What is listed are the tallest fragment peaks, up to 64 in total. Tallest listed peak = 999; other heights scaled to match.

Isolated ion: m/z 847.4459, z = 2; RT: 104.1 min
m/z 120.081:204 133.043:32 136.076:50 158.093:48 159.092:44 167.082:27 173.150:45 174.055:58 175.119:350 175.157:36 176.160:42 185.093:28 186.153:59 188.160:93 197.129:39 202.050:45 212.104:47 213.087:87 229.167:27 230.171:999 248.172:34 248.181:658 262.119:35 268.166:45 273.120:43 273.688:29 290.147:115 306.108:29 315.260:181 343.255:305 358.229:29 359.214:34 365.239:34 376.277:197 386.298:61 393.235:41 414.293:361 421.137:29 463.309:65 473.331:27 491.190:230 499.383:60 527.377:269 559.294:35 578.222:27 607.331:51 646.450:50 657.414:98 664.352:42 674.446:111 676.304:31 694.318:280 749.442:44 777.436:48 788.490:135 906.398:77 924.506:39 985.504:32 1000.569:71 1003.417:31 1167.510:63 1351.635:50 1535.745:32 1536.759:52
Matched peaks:
Imm-F: 120.081
y1-NH3: 158.093
Imm-W: 159.092
y1: 175.119
PD-CO internal: 185.093
NP internal: 212.104
PD internal: 213.087
whole tag: 230.171
FN internal: 262.119
y2-NH3: 273.120
y2: 290.147
SW[Dioxidation] internal: 306.108
a1: 315.260
b1: 343.255
a2: 386.298
b2: 414.293
SW[Dioxidation]D internal: 421.137
y3-NH3: 491.190
a3: 499.383
b3: 527.377
y4-NH3: 578.222
a4: 646.450
b4: 674.446
y5: 694.318
b5: 788.490
y7: 906.398
b7: 1000.569
y8-NH3: 1003.417
y9: 1167.510
y11: 1351.635
Candidate: [TMT6plex]-LALFNPDVSW[Dioxidation]DR, 90%
Modifications: a TMT 6/10/11-plex tag on the N-terminus and dioxidation on W10; Chemical formula: C74[13C]4H117N18[15N]O23; Bonds covered: 8 of 11; Source protein: Cytochrome c oxidase subunit NDUFA4 (Ndufa4, Q62425); Protein's organism: Mus musculus; Measured neutral mass: 1692.877 Da

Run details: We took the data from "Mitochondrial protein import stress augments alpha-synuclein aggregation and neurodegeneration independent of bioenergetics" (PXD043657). The sample was prepared from Mus musculus. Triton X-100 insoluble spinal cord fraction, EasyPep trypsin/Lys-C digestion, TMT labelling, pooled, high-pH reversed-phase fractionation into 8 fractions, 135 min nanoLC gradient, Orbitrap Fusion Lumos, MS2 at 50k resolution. Sample conditions: material: spinal cord, Triton X-100 insoluble fraction; extract: 0.5% Triton X-100 insoluble fraction. Protease: trypsin. Source instrument: Orbitrap Fusion Lumos.